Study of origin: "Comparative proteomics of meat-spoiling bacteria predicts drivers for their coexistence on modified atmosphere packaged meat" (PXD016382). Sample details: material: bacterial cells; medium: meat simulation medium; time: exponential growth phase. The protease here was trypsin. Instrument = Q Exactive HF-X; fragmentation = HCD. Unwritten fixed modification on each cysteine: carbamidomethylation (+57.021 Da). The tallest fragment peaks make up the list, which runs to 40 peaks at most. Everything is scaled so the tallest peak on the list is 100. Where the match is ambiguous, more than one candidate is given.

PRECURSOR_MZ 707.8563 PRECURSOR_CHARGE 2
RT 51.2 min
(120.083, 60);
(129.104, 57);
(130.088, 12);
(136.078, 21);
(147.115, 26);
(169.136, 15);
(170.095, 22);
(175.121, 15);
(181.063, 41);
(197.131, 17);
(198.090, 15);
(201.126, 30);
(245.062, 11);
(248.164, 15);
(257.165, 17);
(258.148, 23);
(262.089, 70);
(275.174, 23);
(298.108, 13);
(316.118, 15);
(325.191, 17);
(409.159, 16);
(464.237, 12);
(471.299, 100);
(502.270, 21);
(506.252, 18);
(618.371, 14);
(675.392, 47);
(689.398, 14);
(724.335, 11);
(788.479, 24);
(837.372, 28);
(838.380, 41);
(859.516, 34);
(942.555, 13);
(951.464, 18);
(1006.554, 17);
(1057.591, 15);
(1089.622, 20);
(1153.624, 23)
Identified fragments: y1 at 147.115; y2 at 275.174; y4 at 471.299; y5 at 618.371; y6 at 675.392; y7 at 788.479; y8 at 859.516; y9 at 1006.554; y10 at 1153.624; b2 at 262.089; b3 at 409.159; y1-H2O at 129.104; y1-NH3 at 130.088; y2-H2O at 257.165; y2-NH3 at 258.148; y9-CH4SO at 942.555; y10-CH4SO at 1089.622; b2-CH4SO at 198.090; b2-NH3 at 245.062; int(PV-CO) at 169.136; int(PV) at 197.131; int(PVQ) at 325.191; imm. F at 120.083
Candidates:
- NM[Oxidation]FM[Oxidation]ALGFPVQK, probability 99%
Molecular formula: C64H99N15O17S2; Calculated monoisotopic mass: 1413.6785 Da; Backbone bonds with an ion: 9 of 11; From protein: Pseudouridine synthase (RAK27_17460, A0AAW9KBC3); Position in protein: 192-203; Measured neutral mass: 1413.698 Da; Order not shown by the fragments: N1-M2, P9-V10